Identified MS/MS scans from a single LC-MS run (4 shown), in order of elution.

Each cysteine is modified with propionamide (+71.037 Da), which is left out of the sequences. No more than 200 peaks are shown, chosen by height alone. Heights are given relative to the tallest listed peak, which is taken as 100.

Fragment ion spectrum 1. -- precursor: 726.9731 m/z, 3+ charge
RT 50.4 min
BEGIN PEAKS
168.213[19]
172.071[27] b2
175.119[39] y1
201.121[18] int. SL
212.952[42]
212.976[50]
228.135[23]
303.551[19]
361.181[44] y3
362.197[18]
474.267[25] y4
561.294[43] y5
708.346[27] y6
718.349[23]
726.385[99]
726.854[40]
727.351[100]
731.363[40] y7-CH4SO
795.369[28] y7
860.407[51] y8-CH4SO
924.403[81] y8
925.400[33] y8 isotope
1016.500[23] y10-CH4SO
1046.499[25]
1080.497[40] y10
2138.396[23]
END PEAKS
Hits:
  NGSYDIGM[Oxidation]ACGVESM[Oxidation]SLADR | high
Molecular formula: C86H139N25O35S3
Share of listed intensity explained: 52%
Backbone bonds with an ion: 9 of 19

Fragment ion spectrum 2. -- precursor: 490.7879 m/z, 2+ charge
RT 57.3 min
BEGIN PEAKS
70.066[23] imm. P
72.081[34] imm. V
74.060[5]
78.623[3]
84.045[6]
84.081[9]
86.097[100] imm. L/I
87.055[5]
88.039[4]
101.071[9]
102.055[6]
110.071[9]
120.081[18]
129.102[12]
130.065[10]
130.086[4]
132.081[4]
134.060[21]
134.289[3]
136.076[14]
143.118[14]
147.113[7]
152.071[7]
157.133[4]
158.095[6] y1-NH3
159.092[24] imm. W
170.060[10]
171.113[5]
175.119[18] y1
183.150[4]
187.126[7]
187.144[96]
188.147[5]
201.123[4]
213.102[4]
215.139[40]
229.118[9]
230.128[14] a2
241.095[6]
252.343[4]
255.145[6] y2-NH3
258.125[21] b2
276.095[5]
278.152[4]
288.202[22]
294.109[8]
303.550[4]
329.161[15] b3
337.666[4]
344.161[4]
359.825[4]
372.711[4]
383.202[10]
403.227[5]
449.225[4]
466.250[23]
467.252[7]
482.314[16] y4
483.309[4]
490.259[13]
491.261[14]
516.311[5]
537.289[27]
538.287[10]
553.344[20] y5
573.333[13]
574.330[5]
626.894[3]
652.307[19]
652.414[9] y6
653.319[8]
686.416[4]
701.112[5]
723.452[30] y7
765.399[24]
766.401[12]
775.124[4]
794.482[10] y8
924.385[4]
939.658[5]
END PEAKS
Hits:
  WAAVAPLPR | very high
Molecular formula: C47H73N13O10
Share of listed intensity explained: 34%
Backbone bonds with an ion: 6 of 8

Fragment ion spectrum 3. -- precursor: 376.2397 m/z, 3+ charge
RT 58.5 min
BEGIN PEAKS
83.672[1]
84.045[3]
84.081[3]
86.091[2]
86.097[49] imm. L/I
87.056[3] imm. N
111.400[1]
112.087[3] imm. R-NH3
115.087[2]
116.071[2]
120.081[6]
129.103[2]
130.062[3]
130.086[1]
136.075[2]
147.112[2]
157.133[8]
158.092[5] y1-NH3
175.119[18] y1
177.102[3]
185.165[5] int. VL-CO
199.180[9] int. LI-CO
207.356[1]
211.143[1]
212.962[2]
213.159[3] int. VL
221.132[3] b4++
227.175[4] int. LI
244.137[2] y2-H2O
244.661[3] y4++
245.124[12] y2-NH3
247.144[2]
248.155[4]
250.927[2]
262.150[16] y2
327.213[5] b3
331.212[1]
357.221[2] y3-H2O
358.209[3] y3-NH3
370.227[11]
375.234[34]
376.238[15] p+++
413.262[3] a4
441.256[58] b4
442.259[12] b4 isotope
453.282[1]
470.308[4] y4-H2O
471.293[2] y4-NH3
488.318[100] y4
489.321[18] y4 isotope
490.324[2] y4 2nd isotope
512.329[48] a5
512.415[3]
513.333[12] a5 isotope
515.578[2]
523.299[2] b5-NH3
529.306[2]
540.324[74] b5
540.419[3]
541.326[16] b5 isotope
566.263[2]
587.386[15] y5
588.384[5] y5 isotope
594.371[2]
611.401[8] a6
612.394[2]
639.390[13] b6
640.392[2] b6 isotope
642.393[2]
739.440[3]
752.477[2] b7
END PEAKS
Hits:
  RGLNVVLISR | very high
Molecular formula: C49H91N17O13
Share of listed intensity explained: 82%
Backbone bonds with an ion: 7 of 9

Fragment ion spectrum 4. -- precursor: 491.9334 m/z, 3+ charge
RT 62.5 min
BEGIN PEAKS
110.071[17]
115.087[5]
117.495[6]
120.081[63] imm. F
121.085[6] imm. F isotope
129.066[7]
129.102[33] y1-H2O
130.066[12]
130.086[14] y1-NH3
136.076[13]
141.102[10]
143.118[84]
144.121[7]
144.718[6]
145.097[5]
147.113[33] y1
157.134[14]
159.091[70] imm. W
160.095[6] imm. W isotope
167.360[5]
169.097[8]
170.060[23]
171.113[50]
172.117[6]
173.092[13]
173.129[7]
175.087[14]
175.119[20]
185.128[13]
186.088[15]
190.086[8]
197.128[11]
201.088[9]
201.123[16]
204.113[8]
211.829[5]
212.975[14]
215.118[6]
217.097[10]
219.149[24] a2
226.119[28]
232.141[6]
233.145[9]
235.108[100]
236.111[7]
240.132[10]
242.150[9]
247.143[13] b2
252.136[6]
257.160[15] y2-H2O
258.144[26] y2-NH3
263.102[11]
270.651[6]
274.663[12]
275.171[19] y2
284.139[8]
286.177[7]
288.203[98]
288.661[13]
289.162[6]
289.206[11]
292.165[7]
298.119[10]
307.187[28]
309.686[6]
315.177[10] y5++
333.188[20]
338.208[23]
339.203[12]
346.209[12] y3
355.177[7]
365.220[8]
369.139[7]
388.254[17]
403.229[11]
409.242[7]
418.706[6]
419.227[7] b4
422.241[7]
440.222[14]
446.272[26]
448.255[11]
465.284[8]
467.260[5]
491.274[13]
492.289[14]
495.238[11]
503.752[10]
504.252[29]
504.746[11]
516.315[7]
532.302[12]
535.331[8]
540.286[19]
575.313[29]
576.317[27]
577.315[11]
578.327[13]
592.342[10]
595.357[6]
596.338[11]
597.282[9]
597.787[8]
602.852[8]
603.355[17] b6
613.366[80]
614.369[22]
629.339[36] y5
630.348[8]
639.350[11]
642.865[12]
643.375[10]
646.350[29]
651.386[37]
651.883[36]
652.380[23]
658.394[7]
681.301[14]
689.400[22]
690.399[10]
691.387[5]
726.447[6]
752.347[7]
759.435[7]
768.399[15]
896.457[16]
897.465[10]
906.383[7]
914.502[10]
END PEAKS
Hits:
  VFTAIANQPWAQK | very high
Molecular formula: C69H104N18O18
Share of listed intensity explained: 19%
Backbone bonds with an ion: 7 of 12
Likely also present: DFWQQEVHDIR, 3+, precursor 491.57. Ions: y1 175.119, b2 263.102, y2 288.203, y3 403.229, y4 540.286, y6 768.399, y7 896.457

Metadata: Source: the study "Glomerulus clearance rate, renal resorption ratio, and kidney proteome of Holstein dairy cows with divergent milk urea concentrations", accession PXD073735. Taxon: Bos taurus. Protein digestion was performed with trypsin. The measurements were made on Q Exactive HF.